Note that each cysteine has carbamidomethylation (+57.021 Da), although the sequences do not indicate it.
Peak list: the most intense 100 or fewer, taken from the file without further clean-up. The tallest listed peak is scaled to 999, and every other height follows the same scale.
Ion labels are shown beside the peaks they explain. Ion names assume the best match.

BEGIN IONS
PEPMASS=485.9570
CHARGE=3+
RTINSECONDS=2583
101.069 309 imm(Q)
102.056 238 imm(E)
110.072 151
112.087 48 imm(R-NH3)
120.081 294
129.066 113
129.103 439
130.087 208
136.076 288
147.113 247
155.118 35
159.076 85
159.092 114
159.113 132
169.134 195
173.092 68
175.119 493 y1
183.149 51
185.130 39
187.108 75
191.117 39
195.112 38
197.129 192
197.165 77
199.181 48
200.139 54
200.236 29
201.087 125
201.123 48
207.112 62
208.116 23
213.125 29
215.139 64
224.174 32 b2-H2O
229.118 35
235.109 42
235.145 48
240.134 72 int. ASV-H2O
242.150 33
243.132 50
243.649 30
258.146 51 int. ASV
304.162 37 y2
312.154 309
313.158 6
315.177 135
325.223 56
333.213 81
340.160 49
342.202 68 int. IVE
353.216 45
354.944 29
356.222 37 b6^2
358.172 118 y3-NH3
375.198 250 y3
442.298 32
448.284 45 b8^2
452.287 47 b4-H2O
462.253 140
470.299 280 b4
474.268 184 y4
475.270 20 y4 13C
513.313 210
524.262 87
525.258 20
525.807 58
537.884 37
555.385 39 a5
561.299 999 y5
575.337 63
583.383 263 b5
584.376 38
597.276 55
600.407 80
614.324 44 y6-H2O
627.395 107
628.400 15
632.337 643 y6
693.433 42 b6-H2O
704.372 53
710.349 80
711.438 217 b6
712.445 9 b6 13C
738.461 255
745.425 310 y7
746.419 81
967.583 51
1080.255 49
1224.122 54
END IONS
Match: KIVEIQLASVAER 99%
Modified residues: none
Formula: C64H114N18O20
Calculated monoisotopic mass: 1454.8457 Da
Error: +2.4 ppm
Bond coverage: 9 of 12
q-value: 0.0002
Order taken from the database: K1-E4

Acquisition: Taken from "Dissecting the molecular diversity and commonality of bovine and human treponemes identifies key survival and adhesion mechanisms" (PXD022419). Sample details: organism: Treponema pedis; material: cell pellet. Proteins were cut into peptides with trypsin. What were the spectra measured on? Q Exactive.